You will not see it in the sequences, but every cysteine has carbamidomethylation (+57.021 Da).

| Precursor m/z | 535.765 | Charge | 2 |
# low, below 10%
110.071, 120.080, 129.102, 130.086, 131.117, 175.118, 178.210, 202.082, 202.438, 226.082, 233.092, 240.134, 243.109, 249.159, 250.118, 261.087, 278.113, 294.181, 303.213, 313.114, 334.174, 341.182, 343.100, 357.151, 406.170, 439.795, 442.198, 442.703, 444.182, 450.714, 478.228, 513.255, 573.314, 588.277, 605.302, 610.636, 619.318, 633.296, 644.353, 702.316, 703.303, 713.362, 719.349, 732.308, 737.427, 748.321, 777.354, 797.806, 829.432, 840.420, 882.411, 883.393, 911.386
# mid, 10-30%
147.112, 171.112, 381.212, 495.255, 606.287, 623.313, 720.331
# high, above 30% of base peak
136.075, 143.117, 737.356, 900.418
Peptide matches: {"GLYNQNSFK": "99%"}
Modifications: none
Elemental formula: C48H71N13O15
Intensity explained: 85%
Protein: Tetratricopeptide repeat protein (Fjoh_1846, A5FIT8)
Residues: 44-52
Order taken from the database: G1-L2
Peak identities:
147.112,y1
294.181,y2
381.212,y3
495.255,y4
623.313,y5
737.356,y6
900.418,y7
450.714,y7²⁺
171.112,b2
334.174,b3
777.354,b7
129.102,y1-H2O
130.086,y1-NH3
478.228,y4-NH3
605.302,y5-H2O
606.287,y5-NH3
719.349,y6-H2O
720.331,y6-NH3
882.411,y7-H2O
883.393,y7-NH3
442.198,y7-NH3²⁺
143.117,a2
202.082,internal-NS
243.109,internal-NQ
250.118,internal-YN-CO
278.113,internal-YN
357.151,internal-NQN
406.170,internal-YNQ
444.182,internal-NQNS
120.080,Imm-F
136.075,Imm-Y
442.703,y7-NH3²⁺ isotope

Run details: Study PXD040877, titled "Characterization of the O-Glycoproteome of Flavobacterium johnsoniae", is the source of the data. Derived from Flavobacterium johnsoniae UW101. The sample: strain: UW101; extract: SDS-PAGE gel bands, trypsin digest. The digest was prepared with trypsin. MS instrument: Orbitrap Fusion Lumos.